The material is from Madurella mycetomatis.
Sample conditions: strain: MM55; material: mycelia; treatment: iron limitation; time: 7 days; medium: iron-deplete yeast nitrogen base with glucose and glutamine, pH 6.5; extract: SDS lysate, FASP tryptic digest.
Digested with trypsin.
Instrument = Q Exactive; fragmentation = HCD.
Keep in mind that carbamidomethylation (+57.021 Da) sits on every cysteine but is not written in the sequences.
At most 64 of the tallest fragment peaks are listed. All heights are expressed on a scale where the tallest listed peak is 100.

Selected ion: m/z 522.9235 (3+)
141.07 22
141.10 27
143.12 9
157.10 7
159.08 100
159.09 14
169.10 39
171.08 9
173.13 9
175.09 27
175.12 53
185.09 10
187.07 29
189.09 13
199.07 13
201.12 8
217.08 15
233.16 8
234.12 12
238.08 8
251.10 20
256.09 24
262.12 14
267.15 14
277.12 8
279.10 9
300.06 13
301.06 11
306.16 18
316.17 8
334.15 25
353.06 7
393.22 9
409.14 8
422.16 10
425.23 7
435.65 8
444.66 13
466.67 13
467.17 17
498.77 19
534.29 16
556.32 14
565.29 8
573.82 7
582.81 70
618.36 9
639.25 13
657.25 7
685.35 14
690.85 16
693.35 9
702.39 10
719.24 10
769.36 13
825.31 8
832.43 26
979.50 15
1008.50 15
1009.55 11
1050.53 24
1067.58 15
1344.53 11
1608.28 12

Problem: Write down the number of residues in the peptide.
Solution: Its length is 13 residues.

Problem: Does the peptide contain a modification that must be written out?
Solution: Nope.

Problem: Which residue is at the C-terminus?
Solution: R = arginine.

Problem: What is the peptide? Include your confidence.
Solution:
1) DASEPAFFEELRR (near certain, 99%)

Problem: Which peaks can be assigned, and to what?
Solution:
159.08	a2
582.81	y9++
175.12	y1
169.10	internal PA
187.07	b2
141.10	internal PA-CO
832.43	y6-NH3
256.09	b3-H2O
1050.53	y8-NH3
498.77	y7++
534.29	y8++
690.85	y11++
979.50	y7-NH3
217.08	internal SE
1067.58	y8
685.35	y5-NH3
556.32	y4-NH3
189.09	internal SE-CO
199.07	internal SE-H2O
702.39	y5
277.12	internal FE
316.17	internal PAF
425.23	y6++

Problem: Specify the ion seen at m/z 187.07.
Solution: m/z 187.07 corresponds to b2, i.e. the first 2 residues (DA), charge 1+.

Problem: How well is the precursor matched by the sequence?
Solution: Using the theoretical m/z of 522.9231, one obtains an error of +0.8 ppm.

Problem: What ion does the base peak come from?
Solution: The ion observed at m/z 159.08 is a2. It represents the first 2 residues (DA), charge 1+, minus CO.